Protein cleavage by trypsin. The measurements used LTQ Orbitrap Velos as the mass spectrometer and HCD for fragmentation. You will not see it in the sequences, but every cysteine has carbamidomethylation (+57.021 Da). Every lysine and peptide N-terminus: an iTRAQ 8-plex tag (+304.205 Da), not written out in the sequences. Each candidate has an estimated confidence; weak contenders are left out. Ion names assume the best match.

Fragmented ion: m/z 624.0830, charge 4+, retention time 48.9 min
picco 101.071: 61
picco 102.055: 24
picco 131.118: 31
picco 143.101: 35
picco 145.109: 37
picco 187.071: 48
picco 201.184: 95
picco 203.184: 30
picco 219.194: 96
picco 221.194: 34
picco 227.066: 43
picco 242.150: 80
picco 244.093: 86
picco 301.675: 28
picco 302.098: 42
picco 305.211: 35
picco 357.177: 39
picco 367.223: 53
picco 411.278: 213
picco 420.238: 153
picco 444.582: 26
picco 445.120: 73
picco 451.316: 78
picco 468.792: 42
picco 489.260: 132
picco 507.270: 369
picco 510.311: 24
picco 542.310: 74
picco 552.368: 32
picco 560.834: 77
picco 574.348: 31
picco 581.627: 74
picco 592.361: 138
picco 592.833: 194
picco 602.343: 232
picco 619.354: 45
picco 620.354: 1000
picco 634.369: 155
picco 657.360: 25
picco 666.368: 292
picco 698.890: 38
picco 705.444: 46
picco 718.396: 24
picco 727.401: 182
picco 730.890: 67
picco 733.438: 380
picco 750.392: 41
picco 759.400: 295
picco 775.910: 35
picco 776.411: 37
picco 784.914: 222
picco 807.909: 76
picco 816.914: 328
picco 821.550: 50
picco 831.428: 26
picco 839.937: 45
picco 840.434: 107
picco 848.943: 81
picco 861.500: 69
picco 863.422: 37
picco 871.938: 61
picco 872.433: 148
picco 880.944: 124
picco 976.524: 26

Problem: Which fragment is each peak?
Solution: 451.32 is y1 +K, 552.37 is y2 +T, 821.55 is y4 +LR, 411.28 is y4++, 468.79 is y5++ +D, 542.31 is y6++ +M(ox), 592.83 is y7++ +T, 666.37 is y8++ +F, 444.58 is y8+++, 730.89 is y9++ +E, 759.40 is y10++ +G, 816.91 is y11++ +D, 880.94 is y12++ +Q, 420.24 is b1 +D, 507.27 is b2 +S, 620.35 is b3 +L, 733.44 is b4 +L, 861.50 is b5 +Q, 976.52 is b6 +D, 510.31 is y6-CH4SO++, 560.83 is y7-CH4SO++, 634.37 is y8-CH4SO++, 657.36 is y8-H2O++, 698.89 is y9-CH4SO++, 727.40 is y10-CH4SO++, 750.39 is y10-H2O++, 784.91 is y11-CH4SO++, 807.91 is y11-H2O++, 848.94 is y12-CH4SO++, 871.94 is y12-H2O++, 872.43 is y12-NH3++, 489.26 is b2-H2O, 602.34 is b3-H2O, 592.36 is a3, 705.44 is a4, 187.07 is int(GE), 242.15 is int(LQ), 244.09 is int(QD), 302.10 is int(DGE), 357.18 is int(LQD), 101.07 is Q immonium, 102.06 is E immonium, 305.21 is cleaved tag

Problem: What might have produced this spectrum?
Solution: DSLLQDGEFTM(ox)DLRTK
Confidence: 0.99

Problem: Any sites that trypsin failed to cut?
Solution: Missed cleavage count: 1; located after R14.

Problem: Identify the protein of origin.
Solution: Profilin-1 (Pfn1, P62963, Rattus norvegicus), residues 76 to 91.